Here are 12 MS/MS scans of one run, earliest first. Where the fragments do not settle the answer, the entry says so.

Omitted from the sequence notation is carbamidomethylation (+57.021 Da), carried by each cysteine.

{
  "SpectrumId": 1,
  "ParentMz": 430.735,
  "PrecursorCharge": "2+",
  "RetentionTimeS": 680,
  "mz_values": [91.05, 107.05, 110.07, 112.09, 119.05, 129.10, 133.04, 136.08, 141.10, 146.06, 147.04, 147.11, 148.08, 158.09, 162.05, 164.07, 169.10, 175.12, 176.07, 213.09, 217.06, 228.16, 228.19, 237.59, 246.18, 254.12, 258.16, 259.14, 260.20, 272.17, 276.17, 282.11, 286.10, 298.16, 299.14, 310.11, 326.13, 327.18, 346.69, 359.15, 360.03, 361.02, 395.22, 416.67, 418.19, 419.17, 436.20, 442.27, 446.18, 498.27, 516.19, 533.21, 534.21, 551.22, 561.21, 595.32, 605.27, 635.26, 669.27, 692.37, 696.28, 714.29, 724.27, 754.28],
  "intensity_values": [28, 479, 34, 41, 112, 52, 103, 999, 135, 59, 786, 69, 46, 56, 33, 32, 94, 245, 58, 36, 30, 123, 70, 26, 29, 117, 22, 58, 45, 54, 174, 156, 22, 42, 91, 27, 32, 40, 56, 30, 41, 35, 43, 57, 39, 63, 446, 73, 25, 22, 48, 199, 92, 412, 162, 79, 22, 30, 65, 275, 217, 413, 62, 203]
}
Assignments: 175.12 -> y1 +R, 272.17 -> y2 +P, 498.27 -> y4 +PE, 595.32 -> y5 +P, 298.16 -> y5^2, 692.37 -> y6 +P, 346.69 -> y6^2, 395.22 -> y7^2 +P, 169.10 -> b2 +AP, 158.09 -> y1-17, 141.10 -> a2, 112.09 -> imm. R-17
Sequence: APPPPEPR
Confidence: high
Calculated monoisotopic mass: 859.4552 Da
Explained intensity: 15%
Cleavages seen: 6 of 7

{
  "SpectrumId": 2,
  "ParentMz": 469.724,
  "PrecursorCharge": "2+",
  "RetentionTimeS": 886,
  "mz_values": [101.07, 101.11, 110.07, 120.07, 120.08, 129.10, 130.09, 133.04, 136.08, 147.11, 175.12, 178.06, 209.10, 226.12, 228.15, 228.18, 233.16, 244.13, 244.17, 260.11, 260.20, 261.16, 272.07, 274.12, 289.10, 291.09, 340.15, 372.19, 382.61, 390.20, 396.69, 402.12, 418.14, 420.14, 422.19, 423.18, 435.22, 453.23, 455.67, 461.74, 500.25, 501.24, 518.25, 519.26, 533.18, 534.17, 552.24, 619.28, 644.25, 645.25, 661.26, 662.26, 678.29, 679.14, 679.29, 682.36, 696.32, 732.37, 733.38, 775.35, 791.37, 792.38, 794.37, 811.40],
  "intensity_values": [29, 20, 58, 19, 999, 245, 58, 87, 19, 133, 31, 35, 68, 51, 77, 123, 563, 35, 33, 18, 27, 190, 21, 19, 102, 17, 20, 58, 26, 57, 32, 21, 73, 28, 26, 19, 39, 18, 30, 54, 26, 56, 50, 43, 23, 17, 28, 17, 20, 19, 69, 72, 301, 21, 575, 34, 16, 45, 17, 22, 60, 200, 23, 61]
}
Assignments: 147.11 -> y1 +K, 390.20 -> y3 +EN, 518.25 -> y4 +Q, 791.37 -> y6 +LC, 261.16 -> b2 +FL, 678.29 -> b5 +CQE, 129.10 -> y1-18, 130.09 -> y1-17, 244.13 -> y2-17, 372.19 -> y3-18, 500.25 -> y4-18, 501.24 -> y4-17, 661.26 -> b5-17, 233.16 -> a2, 274.12 -> int(LC), 289.10 -> int(CQ), 418.14 -> int(CQE), 101.07 -> imm. Q, 101.11 -> imm. K, 120.08 -> imm. F, 133.04 -> imm. C(cam)
Sequence: FLCQENK
Confidence: very high
Calculated monoisotopic mass: 937.4328 Da
Explained intensity: 60%
Cleavages seen: 6 of 6

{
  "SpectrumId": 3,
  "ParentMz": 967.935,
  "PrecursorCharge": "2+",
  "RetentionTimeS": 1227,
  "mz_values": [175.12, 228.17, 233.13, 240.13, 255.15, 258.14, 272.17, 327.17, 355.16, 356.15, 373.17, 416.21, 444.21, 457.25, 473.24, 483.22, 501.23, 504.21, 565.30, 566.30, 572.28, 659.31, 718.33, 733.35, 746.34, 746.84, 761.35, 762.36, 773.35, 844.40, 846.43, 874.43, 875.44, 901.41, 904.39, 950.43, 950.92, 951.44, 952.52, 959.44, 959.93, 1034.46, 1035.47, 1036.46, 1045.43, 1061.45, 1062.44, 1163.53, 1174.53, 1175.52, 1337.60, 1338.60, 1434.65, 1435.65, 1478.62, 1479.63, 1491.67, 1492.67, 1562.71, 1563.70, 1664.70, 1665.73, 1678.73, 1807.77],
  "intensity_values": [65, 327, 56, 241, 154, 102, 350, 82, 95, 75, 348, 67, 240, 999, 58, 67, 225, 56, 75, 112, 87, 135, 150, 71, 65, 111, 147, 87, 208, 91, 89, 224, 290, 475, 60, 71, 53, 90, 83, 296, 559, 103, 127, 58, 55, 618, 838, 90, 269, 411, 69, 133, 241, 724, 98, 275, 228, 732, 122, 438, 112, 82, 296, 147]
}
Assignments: 175.12 -> y1 +R, 272.17 -> y2 +P, 457.25 -> y4 +GQ, 572.28 -> y5 +D, 659.31 -> y6 +S, 773.35 -> y7 +N, 844.40 -> y8 +A, 901.41 -> y9 +G, 1061.45 -> y10 +C, 1174.53 -> y11 +L, 1337.60 -> y12 +Y, 1434.65 -> y13 +P, 1491.67 -> y14 +G, 746.34 -> y14^2, 1562.71 -> y15 +A, 258.14 -> b2 +KE, 373.17 -> b3 +D, 444.21 -> b4 +A, 501.23 -> b5 +G, 761.35 -> b7 +PY, 874.43 -> b8 +L, 1034.46 -> b9 +C, 1478.62 -> b14, 255.15 -> y2-17, 240.13 -> b2-18, 355.16 -> b3-18, 356.15 -> b3-17, 483.22 -> b5-18, 416.21 -> a4, 473.24 -> a5, 733.35 -> a7, 846.43 -> a8, 959.44 -> prec-17^2, 746.84 -> y14^2+i, 1035.47 -> b9+i
Sequence: KEDAGPYLCGANSDGQPR
Confidence: very high
Calculated monoisotopic mass: 1933.8588 Da
Explained intensity: 52%
Cleavages seen: 15 of 17

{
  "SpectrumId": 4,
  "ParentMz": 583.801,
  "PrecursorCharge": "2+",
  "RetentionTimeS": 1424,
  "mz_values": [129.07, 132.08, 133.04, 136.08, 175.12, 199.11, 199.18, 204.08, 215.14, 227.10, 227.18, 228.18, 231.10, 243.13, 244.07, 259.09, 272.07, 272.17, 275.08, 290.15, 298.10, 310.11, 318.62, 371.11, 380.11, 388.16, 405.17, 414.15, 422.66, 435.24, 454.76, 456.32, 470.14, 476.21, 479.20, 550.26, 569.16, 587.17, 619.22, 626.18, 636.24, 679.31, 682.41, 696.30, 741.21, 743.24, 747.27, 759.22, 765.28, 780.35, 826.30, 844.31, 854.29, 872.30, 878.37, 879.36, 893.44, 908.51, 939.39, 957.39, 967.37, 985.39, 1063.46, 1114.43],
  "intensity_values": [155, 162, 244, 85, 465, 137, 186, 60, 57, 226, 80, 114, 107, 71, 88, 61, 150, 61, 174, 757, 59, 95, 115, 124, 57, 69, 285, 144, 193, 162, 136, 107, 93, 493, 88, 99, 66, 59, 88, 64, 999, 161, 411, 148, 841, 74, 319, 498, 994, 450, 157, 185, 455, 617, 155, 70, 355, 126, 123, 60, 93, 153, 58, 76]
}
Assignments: 456.32 -> y4, 682.41 -> y6 +PE, 908.51 -> y8 +PE, 454.76 -> y8^2, 259.09 -> b2 +EE, 231.10 -> a2
Sequence: EEPEPEPVLK
Confidence: high
Calculated monoisotopic mass: 1165.5867 Da
Explained intensity: 7%
Cleavages seen: 3 of 9
Another precursor seems to contribute: ECCHGDLLECADDR, 3+, precursor 583.89. Ions: 175.12 -> y1, 290.15 -> y2, 405.17 -> y3, 476.21 -> y4, 587.17 -> b4, 636.24 -> y5, 759.22 -> b6, 765.28 -> y6, 872.30 -> b7, 878.37 -> y7, 985.39 -> b8, 1114.43 -> b9

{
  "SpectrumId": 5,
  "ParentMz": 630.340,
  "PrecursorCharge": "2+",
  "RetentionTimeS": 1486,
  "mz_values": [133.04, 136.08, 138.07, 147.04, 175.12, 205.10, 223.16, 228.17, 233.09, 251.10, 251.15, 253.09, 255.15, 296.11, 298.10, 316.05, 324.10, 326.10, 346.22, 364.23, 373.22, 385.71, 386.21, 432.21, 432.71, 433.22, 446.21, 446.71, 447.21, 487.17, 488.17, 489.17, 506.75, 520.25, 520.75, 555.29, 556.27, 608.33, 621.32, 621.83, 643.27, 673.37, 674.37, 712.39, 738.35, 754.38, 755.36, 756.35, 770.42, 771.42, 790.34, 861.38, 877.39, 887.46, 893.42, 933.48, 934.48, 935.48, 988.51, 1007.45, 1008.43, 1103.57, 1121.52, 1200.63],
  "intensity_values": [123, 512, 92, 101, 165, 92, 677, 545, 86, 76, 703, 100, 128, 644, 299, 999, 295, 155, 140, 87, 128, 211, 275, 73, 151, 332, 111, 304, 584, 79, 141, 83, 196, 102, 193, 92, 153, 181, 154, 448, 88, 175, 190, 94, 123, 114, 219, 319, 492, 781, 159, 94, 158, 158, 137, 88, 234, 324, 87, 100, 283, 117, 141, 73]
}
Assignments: 175.12 -> y1 +R, 373.22 -> y3 +TP, 712.39 -> y6 +PLE, 1103.57 -> y9 +YEV, 887.46 -> b7, 988.51 -> b8 +T, 255.15 -> y2-17, 621.83 -> prec-17^2, 136.08 -> imm. Y
Sequence: RYEVPLETPR
Confidence: high
Calculated monoisotopic mass: 1258.6670 Da
Explained intensity: 12%
Cleavages seen: 5 of 9

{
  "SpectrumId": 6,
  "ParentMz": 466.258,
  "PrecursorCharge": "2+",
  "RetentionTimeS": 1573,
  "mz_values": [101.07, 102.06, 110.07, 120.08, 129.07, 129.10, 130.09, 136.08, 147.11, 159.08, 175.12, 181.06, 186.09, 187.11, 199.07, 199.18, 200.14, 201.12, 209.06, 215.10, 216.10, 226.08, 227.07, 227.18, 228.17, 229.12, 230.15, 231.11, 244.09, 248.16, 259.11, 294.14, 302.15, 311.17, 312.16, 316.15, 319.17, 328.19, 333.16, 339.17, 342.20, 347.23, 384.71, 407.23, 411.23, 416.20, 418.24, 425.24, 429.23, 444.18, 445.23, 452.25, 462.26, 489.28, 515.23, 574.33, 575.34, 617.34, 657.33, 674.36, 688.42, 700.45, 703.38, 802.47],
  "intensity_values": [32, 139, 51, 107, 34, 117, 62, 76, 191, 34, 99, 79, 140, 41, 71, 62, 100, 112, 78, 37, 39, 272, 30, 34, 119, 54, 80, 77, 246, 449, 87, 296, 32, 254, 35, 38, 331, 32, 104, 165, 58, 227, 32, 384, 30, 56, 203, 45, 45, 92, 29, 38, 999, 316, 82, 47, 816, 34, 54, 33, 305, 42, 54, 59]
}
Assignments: 147.11 -> y1 +K, 248.16 -> y2 +T, 347.23 -> y3 +V, 462.26 -> y4 +D, 575.34 -> y5 +I, 688.42 -> y6 +I, 802.47 -> y7 +N, 244.09 -> b2 +EN, 129.10 -> y1-18, 130.09 -> y1-17, 230.15 -> y2-18, 445.23 -> y4-17, 226.08 -> b2-18, 227.07 -> b2-17, 339.17 -> b3-18, 452.25 -> b4-18, 102.06 -> a1, 216.10 -> a2, 187.11 -> int(DV-28), 199.18 -> int(II-28), 201.12 -> int(VT), 215.10 -> int(DV), 227.18 -> int(II), 229.12 -> int(ID), 316.15 -> int(DVT), 328.19 -> int(IDV), 342.20 -> int(IID), 429.23 -> int(IDVT)
Sequence: ENIIDVTK
Confidence: very high
Calculated monoisotopic mass: 930.5022 Da
Explained intensity: 56%
Cleavages seen: 7 of 7

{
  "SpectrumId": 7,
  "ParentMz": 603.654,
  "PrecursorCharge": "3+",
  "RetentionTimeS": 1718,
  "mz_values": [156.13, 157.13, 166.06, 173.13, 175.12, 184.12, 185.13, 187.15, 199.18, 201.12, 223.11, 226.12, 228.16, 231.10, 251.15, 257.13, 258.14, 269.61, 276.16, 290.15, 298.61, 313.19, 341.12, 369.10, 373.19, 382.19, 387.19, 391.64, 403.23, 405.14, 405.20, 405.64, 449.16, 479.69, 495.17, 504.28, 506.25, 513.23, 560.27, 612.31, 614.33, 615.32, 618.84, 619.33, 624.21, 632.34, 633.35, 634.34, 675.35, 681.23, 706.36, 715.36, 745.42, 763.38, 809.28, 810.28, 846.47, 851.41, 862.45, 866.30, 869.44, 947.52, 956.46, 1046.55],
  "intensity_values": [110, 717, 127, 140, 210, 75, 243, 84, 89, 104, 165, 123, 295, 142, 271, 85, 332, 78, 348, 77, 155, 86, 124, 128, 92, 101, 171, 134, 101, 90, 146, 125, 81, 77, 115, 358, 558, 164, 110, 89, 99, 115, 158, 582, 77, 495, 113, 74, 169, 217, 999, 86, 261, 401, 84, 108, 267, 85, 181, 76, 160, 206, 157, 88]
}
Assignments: 175.12 -> y1 +R, 290.15 -> y2 +D, 403.23 -> y3 +L, 504.28 -> y4 +T, 632.34 -> y5 +Q, 745.42 -> y6 +L, 846.47 -> y7 +T, 947.52 -> y8 +T, 251.15 -> b2 +IH, 763.38 -> b7, 382.19 -> b7^2, 862.45 -> b8 +V, 614.33 -> y5-18, 373.19 -> b7-18^2, 387.19 -> int(TGEV), 513.23 -> int(PQTGE)
Sequence: IHPQTGEVTTLQTLDR
Confidence: very high
Calculated monoisotopic mass: 1807.9428 Da
Explained intensity: 29%
Cleavages seen: 10 of 15

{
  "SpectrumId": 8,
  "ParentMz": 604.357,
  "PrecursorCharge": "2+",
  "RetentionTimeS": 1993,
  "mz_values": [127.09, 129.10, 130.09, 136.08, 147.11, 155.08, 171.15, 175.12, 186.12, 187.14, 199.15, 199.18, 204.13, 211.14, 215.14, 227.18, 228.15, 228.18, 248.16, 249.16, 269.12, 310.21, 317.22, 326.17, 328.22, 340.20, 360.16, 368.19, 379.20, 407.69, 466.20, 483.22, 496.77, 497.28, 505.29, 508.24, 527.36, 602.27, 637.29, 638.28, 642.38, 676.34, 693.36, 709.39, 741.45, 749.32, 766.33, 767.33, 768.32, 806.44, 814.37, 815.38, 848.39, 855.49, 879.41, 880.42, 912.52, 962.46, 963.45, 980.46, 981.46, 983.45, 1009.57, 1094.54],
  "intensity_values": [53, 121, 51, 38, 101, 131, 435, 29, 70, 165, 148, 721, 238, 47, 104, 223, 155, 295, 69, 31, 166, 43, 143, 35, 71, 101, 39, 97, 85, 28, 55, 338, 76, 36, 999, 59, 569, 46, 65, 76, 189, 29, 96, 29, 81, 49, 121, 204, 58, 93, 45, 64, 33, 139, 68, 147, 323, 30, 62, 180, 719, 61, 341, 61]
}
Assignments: 147.11 -> y1 +K, 204.13 -> y2 +G, 317.22 -> y3 +L, 527.36 -> y5 +PL, 642.38 -> y6 +D, 741.45 -> y7 +V, 855.49 -> y8 +N, 912.52 -> y9 +G, 1009.57 -> y10 +P, 505.29 -> y10^2, 199.15 -> b2 +VV, 129.10 -> y1-18, 130.09 -> y1-17, 186.12 -> y2-18, 496.77 -> y10-17^2, 171.15 -> a2, 127.09 -> int(PG-28), 155.08 -> int(PG), 211.14 -> int(PL), 269.12 -> int(PGN), 326.17 -> int(DPL), 368.19 -> int(VPGN), 483.22 -> int(PGNVD)
Sequence: VVPGNVDPLLGK
Confidence: very high
Calculated monoisotopic mass: 1206.6972 Da
Explained intensity: 51%
Cleavages seen: 9 of 11
Another precursor seems to contribute: LITLEEEMTK, 2+, precursor 603.82. Ions: 227.18 -> b2, 248.16 -> y2, 328.22 -> b3, 379.20 -> y3, 508.24 -> y4, 637.29 -> y5, 766.33 -> y6, 879.41 -> y7, 980.46 -> y8

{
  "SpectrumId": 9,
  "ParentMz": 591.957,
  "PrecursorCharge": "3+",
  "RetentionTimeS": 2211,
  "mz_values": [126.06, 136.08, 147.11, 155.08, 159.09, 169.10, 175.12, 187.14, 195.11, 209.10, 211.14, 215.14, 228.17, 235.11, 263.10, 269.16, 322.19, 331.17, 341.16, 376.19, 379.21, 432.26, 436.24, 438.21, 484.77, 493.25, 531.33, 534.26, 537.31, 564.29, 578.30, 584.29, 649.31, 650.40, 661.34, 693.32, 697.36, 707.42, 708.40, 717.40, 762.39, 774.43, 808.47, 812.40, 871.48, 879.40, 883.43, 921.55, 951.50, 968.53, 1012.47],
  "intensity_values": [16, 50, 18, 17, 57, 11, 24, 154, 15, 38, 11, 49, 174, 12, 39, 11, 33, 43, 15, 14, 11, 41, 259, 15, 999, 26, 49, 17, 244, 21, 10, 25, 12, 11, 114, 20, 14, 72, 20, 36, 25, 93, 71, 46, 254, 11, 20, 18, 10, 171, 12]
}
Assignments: 175.12 -> y1 +R, 379.21 -> y3 +GF, 493.25 -> y4 +N, 564.29 -> y5 +A, 661.34 -> y6 +P, 331.17 -> y6^2, 762.39 -> y7 +T, 209.10 -> b2 +AH, 322.19 -> b3 +L, 584.29 -> b5 +FD, 697.36 -> b6 +L, 812.40 -> b7 +D, 883.43 -> b8 +A, 1012.47 -> b9 +E
Sequence: AHLFDLDAETPANGFR
Confidence: high
Calculated monoisotopic mass: 1772.8482 Da
Explained intensity: 13%
Cleavages seen: 12 of 15
Another precursor seems to contribute: FDLTGIPPAPR, 2+, precursor 592.33. Ions: 263.10 -> b2, 376.19 -> b3, 534.26 -> b5, 537.31 -> y5, 650.40 -> y6, 707.42 -> y7, 808.47 -> y8, 921.55 -> y9

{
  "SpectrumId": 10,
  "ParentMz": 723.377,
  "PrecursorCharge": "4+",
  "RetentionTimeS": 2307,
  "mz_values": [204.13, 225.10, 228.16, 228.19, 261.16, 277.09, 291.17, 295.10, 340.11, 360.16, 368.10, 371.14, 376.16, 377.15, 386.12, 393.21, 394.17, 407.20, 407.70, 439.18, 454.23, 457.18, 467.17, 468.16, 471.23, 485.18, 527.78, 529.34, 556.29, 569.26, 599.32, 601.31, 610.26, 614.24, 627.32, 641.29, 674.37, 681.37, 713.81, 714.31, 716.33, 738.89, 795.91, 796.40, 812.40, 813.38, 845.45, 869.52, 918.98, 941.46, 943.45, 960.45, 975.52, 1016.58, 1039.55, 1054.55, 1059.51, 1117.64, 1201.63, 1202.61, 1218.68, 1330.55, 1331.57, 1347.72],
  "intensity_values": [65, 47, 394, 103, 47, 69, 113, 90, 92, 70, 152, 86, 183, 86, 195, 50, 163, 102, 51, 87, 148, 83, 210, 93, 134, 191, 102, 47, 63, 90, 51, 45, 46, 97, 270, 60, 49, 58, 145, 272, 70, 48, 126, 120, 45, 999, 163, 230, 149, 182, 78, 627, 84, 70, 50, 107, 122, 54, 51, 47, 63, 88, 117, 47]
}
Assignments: 529.34 -> y5, 869.52 -> y8 +PSR, 1016.58 -> y9 +F, 1117.64 -> y10 +T, 1218.68 -> y11 +T, 1347.72 -> y12 +E, 674.37 -> y12^2, 738.89 -> y13^2 +E, 795.91 -> y14^2 +N, 845.45 -> y15^2 +V, 918.98 -> y16^2 +F, 975.52 -> y17^2 +L, 1039.55 -> y18^2 +Q, 556.29 -> b5, 627.32 -> b6 +A, 407.20 -> b7^2 +W, 941.46 -> b8 +Q, 471.23 -> b8^2, 1054.55 -> b9 +L, 527.78 -> b9^2, 1201.63 -> b10 +F, 601.31 -> b10^2, 599.32 -> a6
Sequence: SRPSQAWQLFVNEETTFPSRPSVVK
Confidence: very high
Calculated monoisotopic mass: 2889.4773 Da
Explained intensity: 28%
Cleavages seen: 14 of 24

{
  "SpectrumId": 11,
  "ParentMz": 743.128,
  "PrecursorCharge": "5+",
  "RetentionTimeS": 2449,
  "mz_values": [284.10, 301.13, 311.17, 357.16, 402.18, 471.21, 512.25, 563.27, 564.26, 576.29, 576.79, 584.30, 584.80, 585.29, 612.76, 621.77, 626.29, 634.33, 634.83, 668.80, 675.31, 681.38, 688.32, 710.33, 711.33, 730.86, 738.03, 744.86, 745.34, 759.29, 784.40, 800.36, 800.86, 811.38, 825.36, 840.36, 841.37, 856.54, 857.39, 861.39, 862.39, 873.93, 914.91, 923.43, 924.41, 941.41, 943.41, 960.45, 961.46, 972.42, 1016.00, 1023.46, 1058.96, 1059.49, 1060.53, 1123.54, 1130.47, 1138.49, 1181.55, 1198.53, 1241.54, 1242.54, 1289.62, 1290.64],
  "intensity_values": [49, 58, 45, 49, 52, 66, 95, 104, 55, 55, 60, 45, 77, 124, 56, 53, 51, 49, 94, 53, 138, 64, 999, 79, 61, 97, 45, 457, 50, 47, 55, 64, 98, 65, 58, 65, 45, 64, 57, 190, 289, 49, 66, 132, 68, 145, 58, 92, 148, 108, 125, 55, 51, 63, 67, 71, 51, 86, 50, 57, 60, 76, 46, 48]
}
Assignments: 563.27 -> y4, 710.33 -> y5 +F, 811.38 -> y6 +T, 1198.53 -> y9 +NIC, 800.36 -> y12^2 +TYH, 862.39 -> y21^3, 924.41 -> y22^3 +W, 840.36 -> b7, 941.41 -> b8 +T, 471.21 -> b8^2, 1241.54 -> b10 +WN, 612.76 -> b10-17^2, 800.86 -> y12^2+i, 1242.54 -> b10+i
Sequence: DVLHCTNTWNPVCATDDITYHNICTFCQQK
Confidence: high
Calculated monoisotopic mass: 3710.6011 Da
Explained intensity: 21%
Cleavages seen: 9 of 29
Another precursor seems to contribute: TPNAVVGHYTQVVWYSSYR, 3+, precursor 743.04. Ions: 512.25 -> y4, 675.31 -> y5, 861.39 -> y6, 960.45 -> y7

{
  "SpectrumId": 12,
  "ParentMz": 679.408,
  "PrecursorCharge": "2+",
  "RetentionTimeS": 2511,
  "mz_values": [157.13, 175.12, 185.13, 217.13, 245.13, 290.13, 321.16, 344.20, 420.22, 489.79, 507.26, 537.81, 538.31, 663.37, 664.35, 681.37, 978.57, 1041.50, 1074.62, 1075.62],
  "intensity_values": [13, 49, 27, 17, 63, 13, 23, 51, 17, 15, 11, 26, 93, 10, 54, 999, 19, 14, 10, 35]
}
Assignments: 1074.62 -> y10, 537.81 -> y10^2, 185.13 -> b2 +AL, 663.37 -> y6-17, 157.13 -> a2
Sequence: ALVPPISLATTFK
Confidence: low

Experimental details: The sample derives from Equus caballus. Paired proteomic comparison of seminal plasma and spermatozoa fractions obtained from the same ejaculates of adult stallions. The aim is to compare abundance-based functional specialization between the two semen compartments. Conditions of this sample: material: seminal plasma. Protease for the digest: trypsin. Instrument: Q Exactive HF, HCD.